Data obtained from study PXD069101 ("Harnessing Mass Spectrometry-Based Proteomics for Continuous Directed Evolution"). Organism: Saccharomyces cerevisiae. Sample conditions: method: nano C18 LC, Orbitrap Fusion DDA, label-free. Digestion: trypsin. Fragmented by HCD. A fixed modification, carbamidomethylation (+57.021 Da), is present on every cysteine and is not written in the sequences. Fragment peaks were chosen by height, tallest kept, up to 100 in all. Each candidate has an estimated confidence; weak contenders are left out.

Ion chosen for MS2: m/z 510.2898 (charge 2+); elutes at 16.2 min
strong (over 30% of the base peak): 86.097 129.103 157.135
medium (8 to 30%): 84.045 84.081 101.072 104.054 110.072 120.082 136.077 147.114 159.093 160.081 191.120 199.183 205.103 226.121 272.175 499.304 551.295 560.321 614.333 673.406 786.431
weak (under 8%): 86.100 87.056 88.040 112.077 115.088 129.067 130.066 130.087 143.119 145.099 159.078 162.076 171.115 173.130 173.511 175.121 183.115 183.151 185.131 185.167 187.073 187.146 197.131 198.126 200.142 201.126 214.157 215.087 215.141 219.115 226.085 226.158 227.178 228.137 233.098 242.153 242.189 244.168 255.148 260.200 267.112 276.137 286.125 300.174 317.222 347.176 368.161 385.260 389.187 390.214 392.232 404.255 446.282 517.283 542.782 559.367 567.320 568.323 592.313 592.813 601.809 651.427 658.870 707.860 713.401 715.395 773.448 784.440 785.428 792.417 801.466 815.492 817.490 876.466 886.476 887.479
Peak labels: 175.121 y1, 390.214 y3, 560.321 y5, 673.406 y6, 801.466 y7, 219.115 b2, 347.176 b3, 517.283 b5, 784.440 y7-NH3, 392.232 y7-H2O^2, 191.120 a2, 84.045 imm. Q-NH3, 86.097 imm. L/I, 101.072 imm. Q, 120.082 imm. F
Proposed sequence: AFQIGLSQR
Reliability: near certain, 99%
Alternative assignments: -
PTMs: none
Elemental formula: C45H74N14O13
Precursor mass error: +8.9 ppm
Explained intensity: 33%
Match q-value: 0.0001
Observed mass: 1018.565 Da
Order not shown by the fragments: A1-F2, S7-Q8
Probably mixed in: MTAFYSGIK, 2+, precursor 509.26. Ions: 147.114 y1, 233.098 b2, 260.200 y2, 317.222 y3, 404.255 y4, 567.320 y5, 785.428 y7, 886.476 y8